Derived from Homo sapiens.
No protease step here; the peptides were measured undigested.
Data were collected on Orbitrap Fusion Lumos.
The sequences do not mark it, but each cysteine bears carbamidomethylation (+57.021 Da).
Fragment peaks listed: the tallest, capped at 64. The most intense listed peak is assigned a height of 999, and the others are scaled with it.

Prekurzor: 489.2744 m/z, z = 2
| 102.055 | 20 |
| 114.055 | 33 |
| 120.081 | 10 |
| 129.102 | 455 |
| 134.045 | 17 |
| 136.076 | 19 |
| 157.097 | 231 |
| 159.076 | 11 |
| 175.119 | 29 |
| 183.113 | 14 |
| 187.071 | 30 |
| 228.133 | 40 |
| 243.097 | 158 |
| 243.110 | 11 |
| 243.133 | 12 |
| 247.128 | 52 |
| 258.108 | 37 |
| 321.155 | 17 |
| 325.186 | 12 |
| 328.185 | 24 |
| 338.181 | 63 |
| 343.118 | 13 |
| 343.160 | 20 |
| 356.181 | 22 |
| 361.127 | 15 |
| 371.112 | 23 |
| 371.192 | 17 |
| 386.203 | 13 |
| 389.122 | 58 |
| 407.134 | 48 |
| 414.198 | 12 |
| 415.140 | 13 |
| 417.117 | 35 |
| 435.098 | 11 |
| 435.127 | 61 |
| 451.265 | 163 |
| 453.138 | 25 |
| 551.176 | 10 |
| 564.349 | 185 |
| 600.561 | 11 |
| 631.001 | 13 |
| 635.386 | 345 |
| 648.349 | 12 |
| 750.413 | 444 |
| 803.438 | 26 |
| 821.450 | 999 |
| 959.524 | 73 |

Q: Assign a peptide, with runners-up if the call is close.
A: {"GVADALLYR": "99%"}

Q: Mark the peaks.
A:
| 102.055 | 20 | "unassigned"
| 114.055 | 33 | "unassigned"
| 120.081 | 10 | "unassigned"
| 129.102 | 455 | "a2+"
| 134.045 | 17 | "unassigned"
| 136.076 | 19 | "imm(Y)"
| 157.097 | 231 | "b2+"
| 159.076 | 11 | "int. AD-CO"
| 175.119 | 29 | "y1+"
| 183.113 | 14 | "unassigned"
| 187.071 | 30 | "int. AD"
| 228.133 | 40 | "b3+"
| 243.097 | 158 | "unassigned"
| 243.110 | 11 | "unassigned"
| 243.133 | 12 | "unassigned"
| 247.128 | 52 | "unassigned"
| 258.108 | 37 | "int. ADA"
| 321.155 | 17 | "y2-NH3+"
| 325.186 | 12 | "unassigned"
| 328.185 | 24 | "unassigned"
| 338.181 | 63 | "y2+"
| 343.118 | 13 | "unassigned"
| 343.160 | 20 | "b4+"
| 356.181 | 22 | "unassigned"
| 361.127 | 15 | "unassigned"
| 371.112 | 23 | "unassigned"
| 371.192 | 17 | "int. ADAL"
| 386.203 | 13 | "a5+"
| 389.122 | 58 | "unassigned"
| 407.134 | 48 | "unassigned"
| 414.198 | 12 | "b5+"
| 415.140 | 13 | "unassigned"
| 417.117 | 35 | "unassigned"
| 435.098 | 11 | "unassigned"
| 435.127 | 61 | "unassigned"
| 451.265 | 163 | "y3+"
| 453.138 | 25 | "unassigned"
| 551.176 | 10 | "unassigned"
| 564.349 | 185 | "y4+"
| 600.561 | 11 | "unassigned"
| 631.001 | 13 | "unassigned"
| 635.386 | 345 | "y5+"
| 648.349 | 12 | "unassigned"
| 750.413 | 444 | "y6+"
| 803.438 | 26 | "unassigned"
| 821.450 | 999 | "y7+"
| 959.524 | 73 | "unassigned"

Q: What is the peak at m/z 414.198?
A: What appears at m/z 414.198 is b5+, namely the first 5 residues (GVADA), charge 1+.

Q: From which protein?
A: Cytochrome c oxidase subunit 7A2, mitochondrial (COX7A2, P14406), residues 48 to 56.